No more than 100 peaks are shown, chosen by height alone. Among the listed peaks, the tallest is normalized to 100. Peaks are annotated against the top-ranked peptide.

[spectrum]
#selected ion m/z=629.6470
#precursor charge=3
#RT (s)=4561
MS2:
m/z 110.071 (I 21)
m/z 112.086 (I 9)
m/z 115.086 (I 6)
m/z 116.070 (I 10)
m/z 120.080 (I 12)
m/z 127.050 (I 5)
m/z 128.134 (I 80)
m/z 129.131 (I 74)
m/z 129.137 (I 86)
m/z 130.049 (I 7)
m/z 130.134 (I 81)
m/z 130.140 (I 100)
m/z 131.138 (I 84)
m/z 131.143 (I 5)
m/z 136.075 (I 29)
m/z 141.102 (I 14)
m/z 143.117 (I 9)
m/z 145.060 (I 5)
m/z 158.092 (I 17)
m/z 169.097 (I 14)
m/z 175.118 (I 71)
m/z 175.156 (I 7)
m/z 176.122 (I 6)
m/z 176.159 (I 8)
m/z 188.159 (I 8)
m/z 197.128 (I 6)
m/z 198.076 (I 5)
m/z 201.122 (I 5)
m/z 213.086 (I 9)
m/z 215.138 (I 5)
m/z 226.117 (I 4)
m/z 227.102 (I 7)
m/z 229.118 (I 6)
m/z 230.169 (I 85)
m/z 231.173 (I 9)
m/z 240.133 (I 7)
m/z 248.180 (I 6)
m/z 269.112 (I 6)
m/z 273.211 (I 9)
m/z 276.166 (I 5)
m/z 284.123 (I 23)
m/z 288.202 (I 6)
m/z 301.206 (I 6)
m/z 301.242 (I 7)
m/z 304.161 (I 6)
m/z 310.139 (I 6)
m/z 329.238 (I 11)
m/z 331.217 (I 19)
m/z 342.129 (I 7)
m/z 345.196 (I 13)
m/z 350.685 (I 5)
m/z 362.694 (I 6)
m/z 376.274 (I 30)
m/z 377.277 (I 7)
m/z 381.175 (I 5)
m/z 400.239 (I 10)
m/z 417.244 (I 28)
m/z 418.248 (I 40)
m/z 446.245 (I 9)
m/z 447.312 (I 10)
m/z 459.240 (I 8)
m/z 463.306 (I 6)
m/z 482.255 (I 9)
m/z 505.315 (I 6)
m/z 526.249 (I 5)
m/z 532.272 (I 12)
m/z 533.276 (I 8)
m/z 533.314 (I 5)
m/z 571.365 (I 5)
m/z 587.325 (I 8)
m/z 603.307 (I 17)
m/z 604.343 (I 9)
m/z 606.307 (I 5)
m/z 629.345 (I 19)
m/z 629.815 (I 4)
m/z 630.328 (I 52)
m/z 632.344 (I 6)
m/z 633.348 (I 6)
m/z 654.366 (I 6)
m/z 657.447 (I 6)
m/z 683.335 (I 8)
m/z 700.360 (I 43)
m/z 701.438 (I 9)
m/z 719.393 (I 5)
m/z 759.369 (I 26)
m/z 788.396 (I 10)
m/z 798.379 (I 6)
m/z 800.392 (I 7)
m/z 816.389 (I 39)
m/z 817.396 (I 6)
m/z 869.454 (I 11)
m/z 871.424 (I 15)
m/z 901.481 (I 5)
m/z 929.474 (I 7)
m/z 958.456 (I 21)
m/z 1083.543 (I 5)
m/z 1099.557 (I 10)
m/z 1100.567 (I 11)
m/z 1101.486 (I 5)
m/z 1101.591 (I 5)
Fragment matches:
* 175.118 = y(1) +R
* 304.161 = y(2) +E
* 417.244 = y(3) +L
* 532.272 = y(4) +D
* 603.307 = y(5) +A
* 700.360 = y(6) +P
* 350.685 = y(6)²⁺
* 871.424 = y(8) +GN
* 958.456 = y(9) +S
* 331.217 = b(1) +(tmt)-T
* 418.248 = b(2) +S
* 759.369 = b(5) +PN(deam)E
* 816.389 = b(6) +G
* 929.474 = b(7) +L
* 158.092 = y(1)-NH3
* 683.335 = y(6)-NH3
* 400.239 = b(2)-H2O
* 798.379 = b(6)-H2O
* 788.396 = a(6)
* 901.481 = a(7)
* 284.123 = int PAD
* 342.129 = int PN(deam)E
* 526.249 = int PADLE
* 112.086 = immonium R-NH3
* 230.169 = intact tag
* 128.134 = tag reporter
* 129.131 = tag reporter
* 129.137 = tag reporter
* 130.134 = tag reporter
* 130.140 = tag reporter
* 131.138 = tag reporter
* 131.143 = tag reporter
* 176.122 = y(1) iso1
* 231.173 = intact tag iso1
* 533.276 = y(4) iso1
* 817.396 = b(6) iso1
Possible peptides:
#1 (tmt)-TSPN(deam)EGLSGNPADLER, probability 0.90
Modified residues: a TMT 6/10/11-plex tag on the N-terminus and deamidation on N4
Mass error: -1.5 ppm
Bonds covered: 12 of 15
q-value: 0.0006
Source protein: Plasma membrane calcium-transporting ATPase 1 (ATP2B1, P20020)

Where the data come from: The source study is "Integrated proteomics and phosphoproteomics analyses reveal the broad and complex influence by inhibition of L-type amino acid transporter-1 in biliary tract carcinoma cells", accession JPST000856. The origin of the sample is Homo sapiens. Sample conditions: strain: KKU-213; material: biliary tract cancer cells; extract: whole proteome. The proteins underwent trypsin digestion. The data come from Q Exactive.